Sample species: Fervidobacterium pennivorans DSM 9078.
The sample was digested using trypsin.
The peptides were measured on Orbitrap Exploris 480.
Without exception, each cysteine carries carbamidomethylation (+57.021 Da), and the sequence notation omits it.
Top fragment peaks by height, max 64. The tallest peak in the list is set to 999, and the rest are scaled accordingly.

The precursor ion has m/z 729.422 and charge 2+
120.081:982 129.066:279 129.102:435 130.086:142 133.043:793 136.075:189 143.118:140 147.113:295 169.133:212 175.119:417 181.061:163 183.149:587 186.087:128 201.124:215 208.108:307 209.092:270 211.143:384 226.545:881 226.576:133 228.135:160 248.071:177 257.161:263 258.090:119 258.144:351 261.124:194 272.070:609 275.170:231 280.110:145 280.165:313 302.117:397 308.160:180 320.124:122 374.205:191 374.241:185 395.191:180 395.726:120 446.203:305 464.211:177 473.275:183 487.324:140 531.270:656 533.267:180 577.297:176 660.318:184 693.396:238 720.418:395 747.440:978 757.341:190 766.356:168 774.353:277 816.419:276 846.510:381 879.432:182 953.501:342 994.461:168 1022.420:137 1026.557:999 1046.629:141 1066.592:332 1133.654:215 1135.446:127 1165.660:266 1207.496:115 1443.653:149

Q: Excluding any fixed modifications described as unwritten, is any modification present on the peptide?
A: The answer is no.

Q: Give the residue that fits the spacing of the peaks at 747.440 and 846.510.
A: Difference 99.070, in line with valine (V) (residue mass 99.068).

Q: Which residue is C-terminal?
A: Residue: lysine (K).

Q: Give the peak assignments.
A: 147.113 y1, 275.170 y2, 374.241 y3, 487.324 y4, 747.440 y6, 846.510 y7, 1046.629 y9, 1133.654 y10, 129.102 y1-H2O, 130.086 y1-NH3, 257.161 y2-H2O, 258.144 y2-NH3, 208.108 b2-H2O, 209.092 b2-NH3, 308.160 b3-NH3, 395.191 b4-NH3, 693.396 b7-H2O, 953.501 b9-H2O, 1066.592 b10-H2O, 1165.660 b11-H2O, 720.418 parent-H2O++, 374.205 internal PYI, 473.275 internal IVPY, 136.075 Imm-Y

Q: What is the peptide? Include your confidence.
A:
  QPVSSIVPYIVQK [99%]

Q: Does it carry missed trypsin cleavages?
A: No.

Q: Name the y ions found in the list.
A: y1, y2, y3, y4, y6, y7, y9 and y10.